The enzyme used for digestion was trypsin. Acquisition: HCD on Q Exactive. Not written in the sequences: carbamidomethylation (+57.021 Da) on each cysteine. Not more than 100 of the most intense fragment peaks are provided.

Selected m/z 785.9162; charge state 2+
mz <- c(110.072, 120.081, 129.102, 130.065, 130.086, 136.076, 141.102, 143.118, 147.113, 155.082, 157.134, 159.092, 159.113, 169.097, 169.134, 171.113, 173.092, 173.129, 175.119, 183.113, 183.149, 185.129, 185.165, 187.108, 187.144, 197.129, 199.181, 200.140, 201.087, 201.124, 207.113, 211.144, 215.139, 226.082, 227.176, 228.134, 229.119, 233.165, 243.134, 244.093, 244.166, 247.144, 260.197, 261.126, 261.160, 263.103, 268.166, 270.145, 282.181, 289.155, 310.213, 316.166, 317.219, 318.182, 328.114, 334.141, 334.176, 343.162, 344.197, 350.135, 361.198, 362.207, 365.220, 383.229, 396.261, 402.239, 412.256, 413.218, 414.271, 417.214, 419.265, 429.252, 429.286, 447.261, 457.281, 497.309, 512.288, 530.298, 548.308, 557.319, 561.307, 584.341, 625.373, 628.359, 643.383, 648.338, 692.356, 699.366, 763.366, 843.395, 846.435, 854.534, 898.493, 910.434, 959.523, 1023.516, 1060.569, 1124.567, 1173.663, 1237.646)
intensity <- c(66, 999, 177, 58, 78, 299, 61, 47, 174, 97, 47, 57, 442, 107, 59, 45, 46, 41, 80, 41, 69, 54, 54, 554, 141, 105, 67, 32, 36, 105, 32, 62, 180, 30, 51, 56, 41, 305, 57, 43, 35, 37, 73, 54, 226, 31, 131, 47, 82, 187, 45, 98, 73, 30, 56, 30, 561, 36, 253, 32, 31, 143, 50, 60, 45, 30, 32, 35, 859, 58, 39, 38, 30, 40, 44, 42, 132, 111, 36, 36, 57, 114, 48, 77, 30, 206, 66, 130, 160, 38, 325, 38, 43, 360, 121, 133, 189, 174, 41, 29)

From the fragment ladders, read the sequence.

Charge 2+ and m/z 785.9162 put the neutral mass of the precursor at 1569.818 Da.

We read the y series from the C-terminus, starting from water plus a proton (19.018):
y1 147.113: +128.095 = K
y2 260.197: +113.084 = L/I
y3 317.219: +57.022 = G
y4 414.271: +97.052 = P
y5 561.307: +147.036 = M(+15.99)
y6 648.338: +87.031 = S
y7 763.366: +115.028 = D
y8 910.434: +147.068 = F
y9 1023.516: +113.082 = L/I
y10 1124.567: +101.051 = T
y11 1237.646: +113.079 = L/I
From the final y ion to the whole peptide (MH+): 333.18 = a gap (residues unknown)

Reading from the N-terminal end, the b series starts at a proton (1.007):
b2 187.108: +186.101 = a mass that would fit S + V
b3 334.176: +147.068 = F
b4 447.261: +113.085 = L/I
b5 548.308: +101.047 = T

These singly charged ions give only part of the sequence: <186.101>FLTLFDSM(+15.99)PGLK. I and L are not distinguished.

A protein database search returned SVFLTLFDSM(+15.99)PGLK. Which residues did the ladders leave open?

186.101: SV, 186.100 by calculation
Calculated mass 1569.811 Da; observed 1569.818 Da.

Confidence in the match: very high, 99%
Fragment ions: 120.08 imm F, 129.10 y_1-H2O, 130.09 y_1-NH3, 143.12 internal GL-CO, 147.11 y_1, 155.08 internal PG, 159.11 a_2, 169.10 b_2-H2O, 171.11 internal GL, 187.11 b_2, 187.14 internal LT-CO, 197.13 internal LT-H2O, 215.14 internal LT, 233.17 internal FL-CO, 247.14 internal VF, 260.20 y_2, 261.16 internal FL, 263.10 internal FD, 268.17 internal PGL, 316.17 b_3-H2O, 317.22 y_3, 334.18 b_3, 344.20 internal FLT-H2O, 350.14 internal FDS, 362.21 internal FLT, 396.26 y_4-H2O, 414.27 y_4, 419.27 a_4, 429.25 b_4-H2O, 447.26 b_4, 497.31 y_5-CH4SO, 530.30 b_5-H2O, 548.31 b_5, 561.31 y_5, 584.34 y_6-CH4SO, 643.38 b_6-H2O, 648.34 y_6, 699.37 y_7-CH4SO, 763.37 y_7, 846.44 y_8-CH4SO, 910.43 y_8, 959.52 y_9-CH4SO, 1023.52 y_9, 1060.57 y_10-CH4SO, 1124.57 y_10, 1237.65 y_11